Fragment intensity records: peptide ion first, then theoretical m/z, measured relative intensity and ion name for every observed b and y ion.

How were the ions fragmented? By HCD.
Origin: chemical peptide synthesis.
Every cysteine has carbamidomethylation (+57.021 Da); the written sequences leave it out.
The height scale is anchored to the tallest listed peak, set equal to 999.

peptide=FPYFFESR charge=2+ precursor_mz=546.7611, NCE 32
175.119 [30] (y1)
245.128 [180] (b2)
262.151 [200] (y2)
391.194 [70] (y3)
408.192 [100] (b3)
473.227 [529] (y7(2+))
538.262 [370] (y4)
555.260 [30] (b4)
685.330 [859] (y5)
831.371 [20] (b6)
848.394 [999] (y6)
945.446 [260] (y7)

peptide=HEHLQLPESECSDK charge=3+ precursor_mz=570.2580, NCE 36
147.113 [130] (y1)
202.587 [20] (b3(2+))
259.130 [80] (b4(2+))
262.140 [70] (y2)
267.109 [160] (b2)
323.159 [999] (b5(2+))
349.172 [110] (y3)
379.701 [70] (b6(2+))
404.168 [310] (b3)
476.190 [340] (y8(2+))
509.202 [280] (y4)
517.252 [500] (b4)
638.245 [90] (y5)
645.310 [559] (b5)
725.277 [490] (y6)
758.394 [160] (b6)
854.320 [360] (y7)
951.372 [969] (y8)
984.490 [549] (b8)
1064.456 [90] (y9)

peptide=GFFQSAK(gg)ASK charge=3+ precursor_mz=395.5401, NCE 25
147.113 [90] (y1)
205.097 [230] (b2)
234.145 [110] (y2)
274.164 [20] (y4(2+))
305.182 [160] (y3)
309.682 [30] (y5(2+))
352.166 [40] (b3)
353.198 [70] (y6(2+))
417.227 [80] (y7(2+))
490.762 [390] (y8(2+))
547.320 [180] (y4)
567.256 [20] (b5)
618.357 [160] (y5)
705.389 [999] (y6)
833.448 [80] (y7)

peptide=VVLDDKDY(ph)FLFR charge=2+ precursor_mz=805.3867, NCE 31
175.119 [200] (y1)
199.144 [539] (b2)
312.228 [40] (b3)
322.187 [130] (y2)
534.749 [160] (y7(2+))
542.282 [40] (b5)
582.340 [40] (y4)
592.263 [440] (y8(2+))
649.776 [450] (y9(2+))
706.318 [999] (y10(2+))
755.853 [350] (y11(2+))
825.370 [240] (y5)
940.396 [420] (y6)
1068.491 [250] (y7)
1183.518 [270] (y8)
1298.545 [350] (y9)
1411.629 [310] (y10)